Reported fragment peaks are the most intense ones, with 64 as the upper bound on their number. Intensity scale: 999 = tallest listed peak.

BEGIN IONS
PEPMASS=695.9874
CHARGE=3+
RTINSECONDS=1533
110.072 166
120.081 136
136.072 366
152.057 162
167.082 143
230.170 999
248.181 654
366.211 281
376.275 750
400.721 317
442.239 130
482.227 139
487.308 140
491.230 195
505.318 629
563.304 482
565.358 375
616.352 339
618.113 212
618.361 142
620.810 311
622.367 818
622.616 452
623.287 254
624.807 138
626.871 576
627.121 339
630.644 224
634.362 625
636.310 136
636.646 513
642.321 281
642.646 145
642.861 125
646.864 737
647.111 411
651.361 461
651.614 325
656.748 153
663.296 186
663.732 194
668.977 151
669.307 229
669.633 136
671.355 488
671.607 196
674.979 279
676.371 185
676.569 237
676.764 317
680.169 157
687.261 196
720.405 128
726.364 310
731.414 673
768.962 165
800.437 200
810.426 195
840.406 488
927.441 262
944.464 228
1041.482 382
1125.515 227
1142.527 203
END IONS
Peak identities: 376.275: y1 | 505.318: y2 | 634.362: y3 | 731.414: y4 | 366.211: y4++ | 563.304: b3 | 726.364: b4 | 840.406: b5 | 927.441: b6 | 1041.482: b7 | 487.308: y2-H2O | 616.352: y3-H2O | 800.437: y5-H3PO4 | 400.721: y5-H3PO4++ | 120.081: immonium F | 230.170: tag ion
Likeliest peptide: [+229.1629]-FGEYNSNM[+15.9949]S[+79.9663]PEEK[+229.1629] (90%)
Mods: a TMT 6/10/11-plex tag on the N-terminus, oxidation on M8, phosphorylation on S9 and a TMT 6/10/11-plex tag on K13
Formula: C81[13C]8H135N18[15N]2O33PS
Monoisotopic mass: 2084.9168 Da
Mass error: +11.3 ppm
Intensity explained: 35%
Source protein: Nucleolar protein 14 (NOP14, P78316)

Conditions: Organism(s): Homo sapiens. Recorded for this sample: strain: NCI-H1155; material: cells; health: lung cancer cell line; dose: 1 µM; time: 3 h; extract: IMAC phosphopeptide enrichment; tmt channels: DMSO vehicle, foretinib, cabozantinib (duplicates each). The peptides result from digestion with trypsin. Analysis was carried out on Q Exactive.